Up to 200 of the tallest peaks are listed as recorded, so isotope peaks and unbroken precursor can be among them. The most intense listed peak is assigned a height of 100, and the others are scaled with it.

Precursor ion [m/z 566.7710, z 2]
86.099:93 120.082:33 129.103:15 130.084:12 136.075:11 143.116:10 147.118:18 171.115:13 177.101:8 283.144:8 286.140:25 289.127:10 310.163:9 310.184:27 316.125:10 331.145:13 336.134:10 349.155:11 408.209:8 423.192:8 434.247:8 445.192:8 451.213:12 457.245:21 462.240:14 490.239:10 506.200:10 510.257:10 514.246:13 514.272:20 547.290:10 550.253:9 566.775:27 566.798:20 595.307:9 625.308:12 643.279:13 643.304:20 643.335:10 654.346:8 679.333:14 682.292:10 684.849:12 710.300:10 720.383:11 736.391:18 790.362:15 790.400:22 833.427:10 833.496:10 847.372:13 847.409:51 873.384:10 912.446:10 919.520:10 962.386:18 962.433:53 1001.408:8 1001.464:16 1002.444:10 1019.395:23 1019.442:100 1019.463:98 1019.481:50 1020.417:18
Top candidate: LGDGFEGFYK - very strong, 99%
Calculated mass: 1131.5237 Da | Precursor error: +3.3 ppm | Bond coverage: 7 of 9 | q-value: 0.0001 | Protein: Endoplasmic reticulum aminopeptidase 2 (ERAP2, Q6P179) | Position in protein: 172-181 | Observed mass: 1131.527 Da | Order not fixed by the main ion series: F8-K10
Ion assignments: imm L/I at 86.099, imm F at 120.082, y_1-H2O at 129.103, y_1-NH3 at 130.084, imm Y at 136.075, a_2 at 143.116, b_2 at 171.115, b_3 at 286.140, y_3 at 457.245, a_5 at 462.240, b_5 at 490.239, y_4 at 514.272, prec^2 at 566.775, y_5-H2O at 625.308, y_5 at 643.304, y_6 at 790.362, y_7 at 847.409, y_8 at 962.433, y_9-NH3 at 1002.444, y_9 at 1019.442

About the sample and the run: Organism: Homo sapiens. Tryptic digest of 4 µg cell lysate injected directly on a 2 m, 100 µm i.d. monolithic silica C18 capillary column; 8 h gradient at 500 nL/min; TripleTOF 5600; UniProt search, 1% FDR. Digested with trypsin. Instrument | TripleTOF 5600.